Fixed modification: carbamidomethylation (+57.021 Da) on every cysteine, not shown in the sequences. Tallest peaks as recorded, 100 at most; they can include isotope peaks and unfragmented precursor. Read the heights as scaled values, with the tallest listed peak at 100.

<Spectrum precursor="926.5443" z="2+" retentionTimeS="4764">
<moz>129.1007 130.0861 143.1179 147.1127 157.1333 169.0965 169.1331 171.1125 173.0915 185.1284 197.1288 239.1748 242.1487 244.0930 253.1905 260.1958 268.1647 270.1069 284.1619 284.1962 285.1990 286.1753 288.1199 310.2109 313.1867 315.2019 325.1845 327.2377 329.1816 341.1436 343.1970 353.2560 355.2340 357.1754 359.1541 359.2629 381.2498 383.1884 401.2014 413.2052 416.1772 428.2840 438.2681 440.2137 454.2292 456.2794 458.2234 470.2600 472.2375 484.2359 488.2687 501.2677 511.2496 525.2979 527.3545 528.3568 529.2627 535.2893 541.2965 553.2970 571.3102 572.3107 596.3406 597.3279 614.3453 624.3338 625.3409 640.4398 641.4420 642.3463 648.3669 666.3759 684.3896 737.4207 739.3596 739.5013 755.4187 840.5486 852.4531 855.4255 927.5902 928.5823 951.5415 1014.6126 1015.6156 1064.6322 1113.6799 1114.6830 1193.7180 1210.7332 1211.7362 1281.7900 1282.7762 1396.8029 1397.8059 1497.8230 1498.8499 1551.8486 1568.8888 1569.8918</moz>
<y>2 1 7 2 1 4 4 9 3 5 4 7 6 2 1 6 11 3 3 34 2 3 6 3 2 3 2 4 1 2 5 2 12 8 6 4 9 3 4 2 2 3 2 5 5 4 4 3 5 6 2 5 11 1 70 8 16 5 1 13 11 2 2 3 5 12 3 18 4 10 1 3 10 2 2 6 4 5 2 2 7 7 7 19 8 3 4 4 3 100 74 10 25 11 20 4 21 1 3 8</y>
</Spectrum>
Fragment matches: y1-H2O = 129.10, y1-NH3 = 130.09, a2 = 143.12, y1 = 147.11, int IA-CO = 157.13, int AP = 169.10, int PV-CO = 169.13, b2 = 171.11, int AT = 173.09, int IA = 185.13, int PV = 197.13, y2 = 260.20, int APV = 268.16, int ATD-H2O = 270.11, int PVS = 284.16, b3 = 284.20, b3 13C = 285.20, int IAT = 286.18, int ATD = 288.12, int VLP = 310.21, a4 = 327.24, b4 = 355.23, int ATDA = 359.15, y3 = 359.26, int VLPA = 381.25, int DAPV = 383.19, int IATD = 401.20, a5 = 428.28, b5-H2O = 438.27, b5 = 456.28, int PVSST = 472.24, y5 = 527.35, y5 13C = 528.36, b6-H2O = 553.30, b6 = 571.31, b6 13C = 572.31, a7 = 614.35, b7-H2O = 624.33, b7-H2O 13C = 625.34, y6 = 640.44, y6 13C = 641.44, b7 = 642.35, y7 = 739.50, y8 = 840.55, y10 = 1014.61, y10 13C = 1015.62, y11 = 1113.68, y11 13C = 1114.68, y12-NH3 = 1193.72, y12 = 1210.73, y12 13C = 1211.74, y13 = 1281.79, y14 = 1396.80, y15 = 1497.82, y16-NH3 = 1551.85, y16 = 1568.89
Candidate: GIIATDAPVSSTVLPAVLK
Confidence: high, 99%
Not ruled out: n/a
Formula: C84H146N20O26; Calculated mass: 1851.0717 Da; Share of listed intensity explained: 71%; Backbone bonds with an ion: 15 of 18; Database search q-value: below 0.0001; Protein: Arginine biosynthesis bifunctional protein ArgJ, mitochondrial (SMACR_03990, A0A8S8ZZZ4); Residues: 242-260; Cleavage: one end was not made by the enzyme; Stretches of unproven order: G1-I2, P15-A16

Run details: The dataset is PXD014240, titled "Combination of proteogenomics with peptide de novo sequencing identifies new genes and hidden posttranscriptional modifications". Taxon: Sordaria macrospora. Digestion protease: trypsin.